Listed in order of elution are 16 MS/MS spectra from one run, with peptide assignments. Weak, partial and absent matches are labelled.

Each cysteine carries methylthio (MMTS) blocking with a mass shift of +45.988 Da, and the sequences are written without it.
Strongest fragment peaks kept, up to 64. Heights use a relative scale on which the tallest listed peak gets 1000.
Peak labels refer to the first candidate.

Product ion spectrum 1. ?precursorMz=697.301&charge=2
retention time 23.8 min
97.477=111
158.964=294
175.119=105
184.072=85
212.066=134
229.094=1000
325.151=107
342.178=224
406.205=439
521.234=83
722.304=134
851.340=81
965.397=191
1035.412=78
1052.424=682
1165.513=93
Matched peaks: y_1 (175.12), b_2-NH3 (212.07), b_2 (229.09), b_3-NH3 (325.15), b_3 (342.18), y_4 (406.21), y_5 (521.23), y_7 (722.30), y_8 (851.34), y_9 (965.40), y_10-NH3 (1035.41), y_10 (1052.42), y_11 (1165.51)
Rank 1: NNISNESNN[Deamidated]GSSR
Probability: 99%
Other candidates: none found
Mods: deamidation on N9; Monoisotopic mass: 1392.5866 Da; Backbone bonds with an ion: 8 of 12; From protein: Serine/threonine-protein kinase HAL5 (HAL5, P38970); Residues: 635-647; Taxon: Saccharomyces cerevisiae; Residues the ladder does not order: S7-N8, G10-S12

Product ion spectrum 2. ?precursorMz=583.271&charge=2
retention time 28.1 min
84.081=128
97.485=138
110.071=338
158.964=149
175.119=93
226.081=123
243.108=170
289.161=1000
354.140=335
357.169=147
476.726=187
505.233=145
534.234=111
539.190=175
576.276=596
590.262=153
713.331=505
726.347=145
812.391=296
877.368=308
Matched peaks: imm(H) (110.07), y_1 (175.12), b_3 (226.08), y_2 (289.16), b_4 (354.14), y_6++ (357.17), y_4 (505.23), y_5 (576.28), b_6 (590.26), y_6 (713.33), y_7 (812.39), b_9 (877.37)
Rank 1: AN[Ammonia-loss]GQVHATDNR
Probability: 60%
Other candidates: ANGQ[Ammonia-loss]VHATDNR (15%)

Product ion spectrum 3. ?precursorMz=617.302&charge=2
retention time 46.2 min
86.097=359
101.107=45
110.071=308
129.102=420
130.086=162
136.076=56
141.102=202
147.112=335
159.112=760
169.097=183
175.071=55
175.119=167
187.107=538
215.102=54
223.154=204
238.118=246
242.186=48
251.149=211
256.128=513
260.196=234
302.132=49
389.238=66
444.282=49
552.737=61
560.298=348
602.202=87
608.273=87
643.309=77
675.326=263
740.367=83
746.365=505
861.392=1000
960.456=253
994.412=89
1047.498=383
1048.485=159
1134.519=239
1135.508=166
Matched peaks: imm(L/I) (86.10), imm(K) (101.11), y_1-H2O (129.10), y_1-NH3 (130.09), y_1 (147.11), a_2 (159.11), b_2-H2O (169.10), internal SS (175.07), b_2 (187.11), internal VD (215.10), y_2-H2O (242.19), b_3-H2O (256.13), y_2 (260.20), internal SVD (302.13), y_3 (389.24), y_5 (560.30), y_6 (675.33), y_7 (746.37), y_8 (861.39), y_9 (960.46), y_10 (1047.50), y_11 (1134.52)
Rank 1: VSSVDAN[Deamidated]GNEIK
Probability: 98%
Other candidates: none found
Mods: deamidation on N7; Monoisotopic mass: 1232.5885 Da; Backbone bonds with an ion: 10 of 11; From protein: Transcription elongation factor SPT5 (SPT5, P27692); Residues: 695-706; Taxon: Saccharomyces cerevisiae; Residues the ladder does not order: G8-N9

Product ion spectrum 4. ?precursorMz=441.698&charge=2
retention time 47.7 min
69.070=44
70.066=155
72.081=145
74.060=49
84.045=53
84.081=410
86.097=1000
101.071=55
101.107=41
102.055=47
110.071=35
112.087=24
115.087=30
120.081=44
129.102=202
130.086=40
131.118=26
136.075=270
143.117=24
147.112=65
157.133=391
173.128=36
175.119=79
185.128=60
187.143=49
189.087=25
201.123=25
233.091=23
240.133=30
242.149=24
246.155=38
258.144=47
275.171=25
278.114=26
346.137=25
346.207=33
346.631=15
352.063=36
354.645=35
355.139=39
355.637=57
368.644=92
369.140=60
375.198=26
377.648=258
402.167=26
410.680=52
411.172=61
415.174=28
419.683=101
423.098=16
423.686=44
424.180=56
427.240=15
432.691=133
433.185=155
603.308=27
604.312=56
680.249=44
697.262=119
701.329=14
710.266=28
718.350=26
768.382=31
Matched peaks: imm(Q-NH3) (84.05), imm(K-NH3) (84.08), imm(L/I) (86.10), imm(Q) (101.07), imm(K) (101.11), y_1-H2O (129.10), y_1-NH3 (130.09), y_1 (147.11), a_2 (157.13), b_2 (185.13), y_2-NH3 (258.14), y_2 (275.17), y_3 (346.21), internal SCD (352.06), internal SCDA (423.10), y_6 (697.26)
Rank 1: AISCDAQK via the M+1 peak
Probability: 25%
Other candidates: none found

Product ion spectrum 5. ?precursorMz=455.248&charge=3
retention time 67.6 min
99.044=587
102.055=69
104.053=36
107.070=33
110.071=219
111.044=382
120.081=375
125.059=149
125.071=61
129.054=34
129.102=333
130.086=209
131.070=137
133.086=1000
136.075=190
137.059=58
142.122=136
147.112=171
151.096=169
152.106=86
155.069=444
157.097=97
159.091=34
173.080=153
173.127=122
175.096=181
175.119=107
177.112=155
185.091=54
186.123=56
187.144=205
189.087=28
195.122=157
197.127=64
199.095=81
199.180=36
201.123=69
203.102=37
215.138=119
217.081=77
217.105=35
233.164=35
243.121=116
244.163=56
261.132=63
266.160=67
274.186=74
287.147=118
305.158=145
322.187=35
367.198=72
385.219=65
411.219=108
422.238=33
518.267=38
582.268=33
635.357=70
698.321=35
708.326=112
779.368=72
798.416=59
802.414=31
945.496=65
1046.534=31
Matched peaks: imm(H) (110.07), imm(F) (120.08), y_1-H2O (129.10), y_1-NH3 (130.09), imm(Y) (136.08), y_1 (147.11), a_2 (187.14), b_2-H2O (197.13), b_2 (215.14), y_2-H2O (266.16), y_3 (385.22), y_5 (635.36), y_6 (798.42), y_7 (945.50), y_8 (1046.53)
Rank 1: LTTTFYHITHK via the M+2 peak
Probability: 95%
Other candidates: none found
Mods: none; Monoisotopic mass: 1360.7139 Da; Backbone bonds with an ion: 7 of 10; From protein: Vacuolar protein sorting-associated protein 53 (VPS53, P47061); Residues: 280-290; Taxon: Saccharomyces cerevisiae; Residues the ladder does not order: L1-T2, H7-I8, T9-H10

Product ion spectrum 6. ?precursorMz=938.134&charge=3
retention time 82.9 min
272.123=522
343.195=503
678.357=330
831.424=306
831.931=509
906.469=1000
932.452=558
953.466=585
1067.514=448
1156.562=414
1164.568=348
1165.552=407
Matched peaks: b_3 (272.12), b_7 (678.36), y_15++ (831.42), y_15++ 13C (831.93), b_9 (906.47), y_17++ (953.47), y_19++ (1067.51), y_21++ (1164.57)
Rank 1: VGDVLGHLDEDTATSSGRPREETITR via the M+1 peak
Probability: 60%
Other candidates: none found

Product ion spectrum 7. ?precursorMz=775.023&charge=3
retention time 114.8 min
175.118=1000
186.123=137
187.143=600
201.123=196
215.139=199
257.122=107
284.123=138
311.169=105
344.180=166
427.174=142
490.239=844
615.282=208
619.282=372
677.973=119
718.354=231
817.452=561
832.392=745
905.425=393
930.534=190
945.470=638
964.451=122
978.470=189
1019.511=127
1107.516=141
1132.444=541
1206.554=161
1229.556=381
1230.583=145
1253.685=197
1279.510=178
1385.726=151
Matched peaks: y_1 (175.12), internal GK (186.12), y_3 (490.24), y_4 (619.28), y_5 (718.35), y_6 (832.39), y_7 (945.47), b_10 (1132.44), b_11 (1279.51)
Rank 1: DDQGKDQETDFVLNVEPW[Dioxidation]R
Probability: 40%
Other candidates: none found

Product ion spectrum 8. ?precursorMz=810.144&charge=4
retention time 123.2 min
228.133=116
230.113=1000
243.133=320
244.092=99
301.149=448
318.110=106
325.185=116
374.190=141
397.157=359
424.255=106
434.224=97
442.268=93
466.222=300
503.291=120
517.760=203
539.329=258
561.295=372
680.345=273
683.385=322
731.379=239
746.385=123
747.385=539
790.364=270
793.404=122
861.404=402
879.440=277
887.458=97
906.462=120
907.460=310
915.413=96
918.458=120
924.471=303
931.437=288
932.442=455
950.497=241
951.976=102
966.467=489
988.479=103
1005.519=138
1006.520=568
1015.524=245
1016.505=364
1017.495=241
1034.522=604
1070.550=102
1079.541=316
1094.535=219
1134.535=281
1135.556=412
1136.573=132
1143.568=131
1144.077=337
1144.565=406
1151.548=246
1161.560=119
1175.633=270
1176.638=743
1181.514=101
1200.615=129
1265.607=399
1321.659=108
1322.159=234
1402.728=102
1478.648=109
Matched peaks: b_2 (230.11), b_3 (301.15), y_4 (561.30), y_6 (790.36), y_7 (861.40), y_8-NH3 (915.41), y_8 (932.44), y_16++ (950.50), y_17-NH3++ (1006.52), y_18-H2O++ (1070.55), y_18++ (1079.54), y_19++ (1143.57), y_19++ 13C (1144.08), b_19-NH3++ (1144.57), y_22++ (1321.66), y_22++ 13C (1322.16), y_12 (1402.73)
Rank 1: TQAFM[Oxidation]DQLQEENNIRPIFIAANDEREK via the M+1 peak
Probability: 50%
Other candidates: TQAFM[Oxidation]DQLQ[Deamidated]EENNIRPIFIAANDEREK (25%); TQAFM[Oxidation]DQ[Deamidated]LQEENNIRPIFIAANDEREK (10%)

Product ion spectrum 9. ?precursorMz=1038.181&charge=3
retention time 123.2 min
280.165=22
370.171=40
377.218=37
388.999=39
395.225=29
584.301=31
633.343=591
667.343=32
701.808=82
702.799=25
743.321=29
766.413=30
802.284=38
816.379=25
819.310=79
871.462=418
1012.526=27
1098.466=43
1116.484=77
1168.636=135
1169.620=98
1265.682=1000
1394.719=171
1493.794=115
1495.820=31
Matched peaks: none made
Rank 1: none found

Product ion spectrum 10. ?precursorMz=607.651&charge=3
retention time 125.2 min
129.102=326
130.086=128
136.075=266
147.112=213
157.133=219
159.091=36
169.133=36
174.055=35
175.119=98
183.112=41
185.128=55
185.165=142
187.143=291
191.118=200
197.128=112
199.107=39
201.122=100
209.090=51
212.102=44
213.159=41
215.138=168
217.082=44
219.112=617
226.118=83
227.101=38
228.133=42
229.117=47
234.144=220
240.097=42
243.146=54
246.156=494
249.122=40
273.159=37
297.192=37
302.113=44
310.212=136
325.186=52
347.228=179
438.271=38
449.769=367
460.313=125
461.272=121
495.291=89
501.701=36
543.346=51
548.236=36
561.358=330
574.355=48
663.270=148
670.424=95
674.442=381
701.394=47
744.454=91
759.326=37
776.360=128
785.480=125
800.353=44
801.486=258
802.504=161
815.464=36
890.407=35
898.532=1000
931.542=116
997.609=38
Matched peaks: y_1-H2O (129.10), y_1-NH3 (130.09), y_1 (147.11), imm(W) (159.09), b_2-NH3 (226.12), y_2 (234.14), b_2 (243.15), y_3 (347.23), y_4 (460.31), y_5-H2O (543.35), y_5 (561.36), b_5 (663.27), y_6 (674.44), b_6-NH3 (759.33), b_6 (776.36), y_7-NH3 (785.48), y_7 (802.50), y_8 (931.54)
Rank 1: NKW[Trp->Kynurenin]DDLNEQLTLLSK
Probability: 85%
Other candidates: none found
Mods: oxidation to kynurenine on W3; Monoisotopic mass: 1819.9316 Da; Backbone bonds with an ion: 11 of 14; From protein: 26S proteasome regulatory subunit RPN5 (RPN5, Q12250); Residues: 70-84; Taxon: Saccharomyces cerevisiae; Residues the ladder does not order: N1-K2, W3-D5

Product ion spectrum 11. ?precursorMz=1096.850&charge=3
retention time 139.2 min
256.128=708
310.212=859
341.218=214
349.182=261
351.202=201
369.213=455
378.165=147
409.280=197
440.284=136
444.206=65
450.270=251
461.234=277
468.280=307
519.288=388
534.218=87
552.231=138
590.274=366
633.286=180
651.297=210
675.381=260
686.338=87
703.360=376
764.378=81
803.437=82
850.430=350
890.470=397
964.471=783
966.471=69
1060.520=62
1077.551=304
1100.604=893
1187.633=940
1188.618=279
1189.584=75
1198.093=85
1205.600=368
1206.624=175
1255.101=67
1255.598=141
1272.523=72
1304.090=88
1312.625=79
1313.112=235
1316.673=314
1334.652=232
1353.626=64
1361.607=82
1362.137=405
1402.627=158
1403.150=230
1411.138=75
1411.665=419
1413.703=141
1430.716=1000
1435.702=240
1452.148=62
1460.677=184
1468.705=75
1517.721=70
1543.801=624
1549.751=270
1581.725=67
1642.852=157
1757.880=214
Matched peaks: b_3 (256.13), internal PIV (310.21), a_4 (341.22), b_4-H2O (351.20), b_4 (369.21), internal PIVV (409.28), a_5 (440.28), y_4-NH3 (444.21), b_5-H2O (450.27), y_4 (461.23), b_5 (468.28), y_5 (590.27), y_6-NH3 (686.34), y_6 (703.36), y_7 (850.43), y_8 (964.47), y_9-NH3 (1060.52), y_9 (1077.55), y_10 (1205.60), y_21-H3PO4++ (1255.10), y_21-H3PO4++ 13C (1255.60), y_21++ (1304.09), y_22-H3PO4++ (1312.63), y_11 (1334.65), y_22++ (1361.61), y_23-H3PO4++ (1362.14), y_23-NH3++ (1402.63), y_23++ (1411.14), y_24-H3PO4++ (1411.67), y_12 (1435.70), y_24-NH3++ (1452.15), y_24++ (1460.68), y_13 (1549.75)
Rank 1: SAPIVVDDNTRYS[Phospho]QLNTEQINFLENEAK
Probability: 85%
Other candidates: SAPIVVDDNT[Phospho]RYSQLNTEQINFLENEAK (10%)
Mods: phosphorylation on S13; Monoisotopic mass: 3287.5347 Da; Backbone bonds with an ion: 15 of 27; From protein: Uncharacterized protein YMR160W (YMR160W, Q03823); Residues: 100-127; Taxon: Saccharomyces cerevisiae; Residues the ladder does not order: S1-P3, D8-L15, N25-K28

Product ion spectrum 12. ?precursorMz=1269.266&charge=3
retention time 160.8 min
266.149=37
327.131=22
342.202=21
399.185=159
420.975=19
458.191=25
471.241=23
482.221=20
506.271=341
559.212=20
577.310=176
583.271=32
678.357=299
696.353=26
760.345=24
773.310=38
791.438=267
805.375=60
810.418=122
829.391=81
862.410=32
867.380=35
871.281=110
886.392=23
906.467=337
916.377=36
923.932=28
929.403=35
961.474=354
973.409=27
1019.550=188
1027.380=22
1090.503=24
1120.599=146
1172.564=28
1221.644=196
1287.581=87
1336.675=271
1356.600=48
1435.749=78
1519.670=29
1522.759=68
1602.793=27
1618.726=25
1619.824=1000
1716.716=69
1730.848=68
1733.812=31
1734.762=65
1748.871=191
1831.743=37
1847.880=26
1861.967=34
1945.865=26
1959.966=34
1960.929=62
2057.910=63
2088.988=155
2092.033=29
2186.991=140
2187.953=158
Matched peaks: internal PND (327.13), internal DLL (342.20), internal PSVD (399.19), b_4 (458.19), internal DLLE (471.24), y_4 (506.27), y_5 (577.31), y_6 (678.36), b_13-H3PO4++ (760.35), y_7 (791.44), b_7 (805.38), y_15++ (810.42), b_15-H3PO4++ (867.38), y_8 (906.47), b_15++ (916.38), b_16-H3PO4++ (923.93), b_8 (961.47), y_9 (1019.55), y_10 (1120.60), b_10 (1172.56), y_11 (1221.64), b_11 (1287.58), y_12 (1336.68), b_12-H3PO4 (1356.60), y_13 (1435.75), b_13-H3PO4 (1519.67), y_14 (1522.76), y_15-NH3 (1602.79), b_14-H3PO4 (1618.73), y_15 (1619.82), b_14 (1716.72), y_16-H2O (1730.85), y_16 (1748.87), b_15 (1831.74), y_17 (1861.97), b_17-H3PO4 (1959.97), b_17 (2057.91), b_18-H3PO4 (2088.99), b_18 (2186.99)
Rank 1: VNEDSFLRPNDS[Phospho]YVDLLEPSVDTTIDITAPYAR
Probability: 99%
Other candidates: none found
Mods: phosphorylation on S12; Monoisotopic mass: 3804.7771 Da; Backbone bonds with an ion: 21 of 32; From protein: Arrestin-related trafficking adapter 3 (ALY2, P47029); Residues: 920-952; Taxon: Saccharomyces cerevisiae; Residues the ladder does not order: V1-D4, S5-L7, P9-N10, S12-V14, P30-R33

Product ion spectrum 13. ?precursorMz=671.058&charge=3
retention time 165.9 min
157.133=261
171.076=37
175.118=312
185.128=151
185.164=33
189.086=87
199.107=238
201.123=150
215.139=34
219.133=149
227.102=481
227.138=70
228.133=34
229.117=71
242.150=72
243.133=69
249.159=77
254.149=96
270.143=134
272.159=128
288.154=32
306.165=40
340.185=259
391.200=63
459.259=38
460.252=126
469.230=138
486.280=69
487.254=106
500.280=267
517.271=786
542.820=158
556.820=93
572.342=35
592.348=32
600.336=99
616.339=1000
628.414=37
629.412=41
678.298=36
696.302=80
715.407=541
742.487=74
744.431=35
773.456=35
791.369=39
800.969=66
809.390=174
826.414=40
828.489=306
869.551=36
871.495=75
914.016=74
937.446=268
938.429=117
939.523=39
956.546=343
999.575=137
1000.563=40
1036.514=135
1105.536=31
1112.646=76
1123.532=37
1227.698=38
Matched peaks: a_2 (157.13), b_2 (185.13), y_10++ (486.28), y_11++ (542.82), y_20-H2O++ (939.52)
Rank 1: IANLAANLGSILQNLKGGGGK via the M+2 peak
Probability: 40%
Other candidates: none found

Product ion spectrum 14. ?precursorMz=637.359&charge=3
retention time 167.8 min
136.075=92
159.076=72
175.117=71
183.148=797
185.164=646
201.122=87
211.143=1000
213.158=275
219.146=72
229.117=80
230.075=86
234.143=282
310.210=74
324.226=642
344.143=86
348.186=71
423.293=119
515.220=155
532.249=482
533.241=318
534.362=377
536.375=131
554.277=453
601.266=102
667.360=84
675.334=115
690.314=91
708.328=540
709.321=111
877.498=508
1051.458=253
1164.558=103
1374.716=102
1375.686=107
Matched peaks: internal AS (159.08), internal LP-CO (183.15), a_2 (185.16), internal ID-CO (201.12), internal LP (211.14), b_2 (213.16), internal ID (229.12), y_2 (234.14), b_3 (310.21), internal LPI (324.23), internal IDD (344.14), y_3 (348.19), b_4 (423.29), y_4-H2O (532.25), internal PILPL (534.36), b_5 (536.38), internal PLIDD (554.28), internal PLIDDL (667.36), y_6-H2O (690.31), y_6 (708.33), y_9 (1051.46), y_10 (1164.56)
Rank 1: VLPILPLIDDLASW[Oxidation]NSK
Probability: 75%
Other candidates: none found

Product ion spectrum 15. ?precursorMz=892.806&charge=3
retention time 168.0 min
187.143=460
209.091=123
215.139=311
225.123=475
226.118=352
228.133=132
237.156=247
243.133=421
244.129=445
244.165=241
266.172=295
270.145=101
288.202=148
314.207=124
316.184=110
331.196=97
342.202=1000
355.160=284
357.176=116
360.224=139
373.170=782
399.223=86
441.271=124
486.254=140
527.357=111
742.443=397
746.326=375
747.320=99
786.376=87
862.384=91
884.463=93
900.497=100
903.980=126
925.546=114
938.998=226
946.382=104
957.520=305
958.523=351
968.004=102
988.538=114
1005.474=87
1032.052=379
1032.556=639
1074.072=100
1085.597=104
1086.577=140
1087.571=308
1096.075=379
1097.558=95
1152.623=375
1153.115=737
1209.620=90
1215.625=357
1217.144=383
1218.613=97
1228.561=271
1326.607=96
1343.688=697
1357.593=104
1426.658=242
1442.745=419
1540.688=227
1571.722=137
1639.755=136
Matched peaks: b_2-H2O (226.12), b_2 (244.13), y_3-NH3 (314.21), b_3-H2O (355.16), b_3 (373.17), b_4 (486.25), y_5 (527.36), y_9 (925.55), y_18++ (939.00), y_19++ (988.54), y_20++ (1032.05), y_20++ 13C (1032.56), y_21-NH3++ (1087.57), y_21++ (1096.08), y_22++ (1152.62), y_22++ 13C (1153.12), y_23++ (1217.14)
Rank 1: DKEIQSVASETLISIVNAVNPVAIK plus a calcium ion in place of two protons (+37.947 Da), site not determined
Probability: 40%
Other candidates: none found

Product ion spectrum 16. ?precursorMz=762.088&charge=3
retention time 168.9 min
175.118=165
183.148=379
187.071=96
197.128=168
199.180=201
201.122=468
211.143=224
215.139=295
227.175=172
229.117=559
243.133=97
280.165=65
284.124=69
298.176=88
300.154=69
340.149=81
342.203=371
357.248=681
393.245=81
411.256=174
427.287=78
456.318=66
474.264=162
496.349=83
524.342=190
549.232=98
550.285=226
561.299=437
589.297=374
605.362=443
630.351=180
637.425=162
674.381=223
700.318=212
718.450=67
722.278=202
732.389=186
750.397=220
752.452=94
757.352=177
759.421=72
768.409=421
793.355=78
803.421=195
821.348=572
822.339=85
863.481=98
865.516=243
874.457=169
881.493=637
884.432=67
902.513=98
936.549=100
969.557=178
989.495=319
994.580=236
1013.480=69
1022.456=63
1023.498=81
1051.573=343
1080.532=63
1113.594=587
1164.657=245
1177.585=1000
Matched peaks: a_2 (215.14), b_2 (243.13), internal PIS-H2O (280.17), internal PGE (284.12), internal PIS (298.18), b_3-H2O (340.15), y_3 (357.25), internal PISL (411.26), internal ISLI (427.29), y_4 (456.32), internal PISLI (524.34), b_5-H2O (550.29), y_10++ (589.30), internal PISLIL (637.43), internal PGETM[Oxidation]W[Trp->Kynurenin] (722.28), b_7-H2O (750.40), b_7 (768.41), b_8-H2O (863.48), b_8 (881.49), b_9 (994.58), y_9 (1080.53), y_10-CH4SO (1113.59), y_10 (1177.59)
Rank 1: ELDPISLILIPGETM[Oxidation]W[Trp->Kynurenin]VPIK
Probability: 35%
Other candidates: none found

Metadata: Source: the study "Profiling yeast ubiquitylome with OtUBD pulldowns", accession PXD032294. The sample was prepared from Saccharomyces cerevisiae. The study tests an affinity resin built from a high-affinity ubiquitin-binding domain (OtUBD) for enriching ubiquitylated proteins from budding yeast lysates. One experiment compares OtUBD resin with a control resin under native and denaturing lysis. A second compares OtUBD-enriched ubiquitylomes of wild-type yeast with E3 ligase deletion strains (bre1Δ, pib1Δ) by label-free quantitation. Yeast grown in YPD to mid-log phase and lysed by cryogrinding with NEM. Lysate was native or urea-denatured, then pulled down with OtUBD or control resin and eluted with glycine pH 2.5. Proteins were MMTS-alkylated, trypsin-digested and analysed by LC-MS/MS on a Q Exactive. Recorded for this sample: material: whole cell lysate, affinity pulldown eluate; medium: YPD; time: mid-exponential phase. Protein cleavage by trypsin. These spectra were measured on Q Exactive.